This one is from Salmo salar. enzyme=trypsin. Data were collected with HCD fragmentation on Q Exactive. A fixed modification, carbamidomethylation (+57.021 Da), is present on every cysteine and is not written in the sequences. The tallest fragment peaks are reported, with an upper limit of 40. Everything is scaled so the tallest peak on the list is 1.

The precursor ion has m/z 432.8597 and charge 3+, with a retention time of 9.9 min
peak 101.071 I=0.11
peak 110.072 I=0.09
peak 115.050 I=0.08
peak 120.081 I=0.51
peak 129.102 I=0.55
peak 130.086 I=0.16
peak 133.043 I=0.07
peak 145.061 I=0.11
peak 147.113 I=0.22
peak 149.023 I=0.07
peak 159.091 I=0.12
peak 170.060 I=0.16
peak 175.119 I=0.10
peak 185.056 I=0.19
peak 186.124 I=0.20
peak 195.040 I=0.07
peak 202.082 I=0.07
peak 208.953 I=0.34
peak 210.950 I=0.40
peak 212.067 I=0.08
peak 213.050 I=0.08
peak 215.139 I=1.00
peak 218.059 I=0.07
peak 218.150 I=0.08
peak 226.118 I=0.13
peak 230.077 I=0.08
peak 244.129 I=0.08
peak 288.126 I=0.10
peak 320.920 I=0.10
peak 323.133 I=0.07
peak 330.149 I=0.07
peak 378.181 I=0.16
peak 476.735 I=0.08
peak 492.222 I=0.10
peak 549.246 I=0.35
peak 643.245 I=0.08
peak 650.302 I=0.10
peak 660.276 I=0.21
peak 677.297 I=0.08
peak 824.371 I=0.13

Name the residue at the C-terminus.
Lysine (K)

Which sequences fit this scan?
DNDKFQGNCAK
Assignment confidence: firm, 99%

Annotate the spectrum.
129.102 y1-H2O
120.081 F immonium
549.246 y5
147.113 y1
660.276 y6-NH3
378.181 y3
130.086 y1-NH3
824.371 y7
101.071 Q immonium
492.222 y4
677.297 y6
212.067 b2-H2O
218.150 y2
213.050 b2-NH3
230.077 b2
476.735 y8 2+
202.082 a2
133.043 C(cam) immonium

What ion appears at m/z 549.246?
m/z 549.246 = y5; the last 5 residues (GNCAK), charge 1+.